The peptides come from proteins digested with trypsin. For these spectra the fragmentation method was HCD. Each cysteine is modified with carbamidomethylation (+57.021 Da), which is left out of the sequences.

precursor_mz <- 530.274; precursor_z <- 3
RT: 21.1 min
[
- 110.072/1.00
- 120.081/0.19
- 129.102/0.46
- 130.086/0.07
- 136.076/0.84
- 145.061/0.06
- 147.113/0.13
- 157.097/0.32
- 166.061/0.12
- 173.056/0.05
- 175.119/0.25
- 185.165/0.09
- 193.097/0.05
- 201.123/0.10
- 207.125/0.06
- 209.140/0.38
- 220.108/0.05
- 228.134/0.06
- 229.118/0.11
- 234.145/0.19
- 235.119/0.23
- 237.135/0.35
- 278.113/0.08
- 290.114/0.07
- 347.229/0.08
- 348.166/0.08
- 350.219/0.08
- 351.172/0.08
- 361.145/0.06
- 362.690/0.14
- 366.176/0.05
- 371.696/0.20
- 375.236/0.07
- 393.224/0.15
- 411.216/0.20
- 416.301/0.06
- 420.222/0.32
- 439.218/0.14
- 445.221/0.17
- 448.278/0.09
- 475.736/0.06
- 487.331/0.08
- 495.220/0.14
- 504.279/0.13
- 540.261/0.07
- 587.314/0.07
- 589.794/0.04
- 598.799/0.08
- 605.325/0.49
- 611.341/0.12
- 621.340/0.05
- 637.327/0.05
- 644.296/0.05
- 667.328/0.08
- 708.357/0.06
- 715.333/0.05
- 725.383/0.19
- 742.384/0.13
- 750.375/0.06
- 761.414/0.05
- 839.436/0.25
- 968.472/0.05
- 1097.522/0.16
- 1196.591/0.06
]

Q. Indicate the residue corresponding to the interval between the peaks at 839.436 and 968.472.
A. Observed difference: 129.036. Matching residue: glutamate (E). Residue mass: 129.043.

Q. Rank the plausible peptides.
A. (carb)-LVHVEEPHTETVR (0.99)

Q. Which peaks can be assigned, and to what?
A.
175.119: y_1
375.236: y_3
504.279: y_4
605.325: y_5
742.384: y_6
371.696: y_6 2+
839.436: y_7
420.222: y_7 2+
968.472: y_8
1097.522: y_9
1196.591: y_10
598.799: y_10 2+
667.328: y_11 2+
445.221: y_11 3+
157.097: b_1
393.224: b_3
621.340: b_5
750.375: b_6
587.314: y_5-H2O
362.690: y_6-H2O 2+
411.216: y_7-H2O 2+
475.736: y_8-H2O 2+
540.261: y_9-H2O 2+
589.794: y_10-H2O 2+
129.102: a_1
201.123: internal TV
207.125: internal PH-CO
209.140: internal VH-CO
229.118: internal VE
235.119: internal PH
237.135: internal VH
348.166: internal HVE-H2O
366.176: internal HVE
495.220: internal HVEE
110.072: H immonium